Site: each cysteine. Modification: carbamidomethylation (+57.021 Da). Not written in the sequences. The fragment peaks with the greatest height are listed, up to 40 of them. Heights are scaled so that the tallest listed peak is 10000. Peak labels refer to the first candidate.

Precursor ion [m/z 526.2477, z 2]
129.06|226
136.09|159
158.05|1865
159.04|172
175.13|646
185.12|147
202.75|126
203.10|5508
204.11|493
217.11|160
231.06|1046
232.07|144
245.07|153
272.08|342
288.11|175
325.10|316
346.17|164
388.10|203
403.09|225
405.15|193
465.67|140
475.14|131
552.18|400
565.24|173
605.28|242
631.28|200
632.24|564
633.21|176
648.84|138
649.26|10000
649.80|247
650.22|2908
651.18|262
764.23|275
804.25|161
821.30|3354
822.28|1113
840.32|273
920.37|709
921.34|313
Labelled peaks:
m/z 175.13: y1
m/z 405.15: y3
m/z 552.18: y4
m/z 649.26: y5
m/z 325.10: y5^2
m/z 764.23: y6
m/z 821.30: y7
m/z 920.37: y8
m/z 231.06: b2
m/z 288.11: b3
m/z 403.09: b4
m/z 158.05: y1-17
m/z 388.10: y3-17
m/z 632.24: y5-17
m/z 203.10: a2
m/z 633.21: y5-17 isotope
m/z 822.28: y7 isotope
m/z 921.34: y8 isotope
Likeliest peptide: MVGDPFTER
Confidence in the match: 0.99
Chemical formula: C45H70N12O15S
Error: +0.4 ppm
Share of listed intensity explained: 79%
Cleavages seen: 7 of 8
Species: Trichodesmium erythraeum
Precursor neutral mass: 1050.481 Da
Order not shown by the fragments: T7-E8

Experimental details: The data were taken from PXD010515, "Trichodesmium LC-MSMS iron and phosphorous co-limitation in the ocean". Source species: Trichodesmium erythraeum IMS101. Sample details: strain: IMS101. The digesting enzyme was trypsin. What were the spectra measured on? Orbitrap Fusion. The fragment scans are low resolution (about ±0.5 m/z).